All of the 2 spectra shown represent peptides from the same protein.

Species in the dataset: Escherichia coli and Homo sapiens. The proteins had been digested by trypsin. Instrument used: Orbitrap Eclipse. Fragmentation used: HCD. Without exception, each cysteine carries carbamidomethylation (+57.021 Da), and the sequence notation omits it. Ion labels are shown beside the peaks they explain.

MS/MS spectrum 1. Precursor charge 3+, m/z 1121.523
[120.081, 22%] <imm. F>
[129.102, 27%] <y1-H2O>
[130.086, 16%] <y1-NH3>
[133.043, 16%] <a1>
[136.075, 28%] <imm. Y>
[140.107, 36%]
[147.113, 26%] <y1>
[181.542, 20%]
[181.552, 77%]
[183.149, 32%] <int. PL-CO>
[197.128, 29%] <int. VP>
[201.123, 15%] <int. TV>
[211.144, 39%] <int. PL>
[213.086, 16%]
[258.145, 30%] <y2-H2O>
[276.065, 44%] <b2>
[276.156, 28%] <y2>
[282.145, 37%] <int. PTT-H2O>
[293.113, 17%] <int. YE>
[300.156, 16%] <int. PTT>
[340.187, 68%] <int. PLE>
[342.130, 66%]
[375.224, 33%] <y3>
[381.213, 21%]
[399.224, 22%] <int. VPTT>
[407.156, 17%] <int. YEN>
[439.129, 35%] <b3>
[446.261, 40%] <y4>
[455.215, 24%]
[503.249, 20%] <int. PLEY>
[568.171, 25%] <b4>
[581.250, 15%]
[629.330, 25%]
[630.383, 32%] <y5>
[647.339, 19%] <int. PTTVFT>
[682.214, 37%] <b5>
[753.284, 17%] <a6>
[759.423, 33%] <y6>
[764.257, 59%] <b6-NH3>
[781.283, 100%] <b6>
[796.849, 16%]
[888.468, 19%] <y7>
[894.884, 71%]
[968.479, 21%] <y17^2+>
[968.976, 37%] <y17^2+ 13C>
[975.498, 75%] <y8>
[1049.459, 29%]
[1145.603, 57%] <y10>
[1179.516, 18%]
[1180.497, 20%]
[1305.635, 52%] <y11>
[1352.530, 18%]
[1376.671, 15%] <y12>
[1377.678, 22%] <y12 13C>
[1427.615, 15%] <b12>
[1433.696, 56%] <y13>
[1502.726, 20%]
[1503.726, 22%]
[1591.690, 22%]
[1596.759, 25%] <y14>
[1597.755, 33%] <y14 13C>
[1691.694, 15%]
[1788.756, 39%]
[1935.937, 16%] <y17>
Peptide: CDYENVPTTVFTPLEYGACGLSEEK(prop)AVEK (fairly high, 90%)

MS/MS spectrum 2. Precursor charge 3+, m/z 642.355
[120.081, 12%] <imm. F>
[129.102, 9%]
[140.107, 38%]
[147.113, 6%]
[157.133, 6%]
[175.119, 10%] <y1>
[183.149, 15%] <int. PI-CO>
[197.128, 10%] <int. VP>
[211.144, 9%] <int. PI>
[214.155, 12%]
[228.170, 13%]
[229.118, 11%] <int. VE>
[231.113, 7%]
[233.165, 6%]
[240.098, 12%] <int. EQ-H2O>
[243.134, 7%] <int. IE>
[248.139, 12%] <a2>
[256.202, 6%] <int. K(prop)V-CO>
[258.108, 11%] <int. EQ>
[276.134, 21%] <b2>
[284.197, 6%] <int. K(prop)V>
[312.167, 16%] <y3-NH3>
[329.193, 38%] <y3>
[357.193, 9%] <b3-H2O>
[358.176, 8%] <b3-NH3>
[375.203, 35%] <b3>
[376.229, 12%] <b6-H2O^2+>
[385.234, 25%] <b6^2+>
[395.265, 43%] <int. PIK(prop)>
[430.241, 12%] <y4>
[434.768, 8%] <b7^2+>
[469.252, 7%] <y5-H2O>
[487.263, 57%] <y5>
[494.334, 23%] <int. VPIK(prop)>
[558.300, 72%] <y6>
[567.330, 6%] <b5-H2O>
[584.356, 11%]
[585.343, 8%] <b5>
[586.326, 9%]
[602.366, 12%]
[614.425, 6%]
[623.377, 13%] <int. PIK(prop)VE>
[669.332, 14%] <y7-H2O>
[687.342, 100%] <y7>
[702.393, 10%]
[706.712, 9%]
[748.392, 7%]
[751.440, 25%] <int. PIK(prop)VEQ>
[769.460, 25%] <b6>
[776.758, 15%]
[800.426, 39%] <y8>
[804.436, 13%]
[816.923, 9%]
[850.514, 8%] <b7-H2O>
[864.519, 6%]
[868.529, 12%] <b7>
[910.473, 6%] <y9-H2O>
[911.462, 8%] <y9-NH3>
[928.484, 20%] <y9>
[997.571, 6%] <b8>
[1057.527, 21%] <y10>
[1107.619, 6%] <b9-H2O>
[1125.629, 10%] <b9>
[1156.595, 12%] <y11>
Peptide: QFVPIK(prop)VEQIEAGTPGR (fairly high, 90%)

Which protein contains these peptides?
Thioredoxin reductase 1, cytoplasmic (TXNRD1, Q16881, Homo sapiens).

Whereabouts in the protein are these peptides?
QFVPIKVEQIEAGTPGR (400-416), CDYENVPTTVFTPLEYGACGLSEEKAVEK (515-543).

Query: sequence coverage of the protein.
They account for 46 of the protein's 649 residues (7%).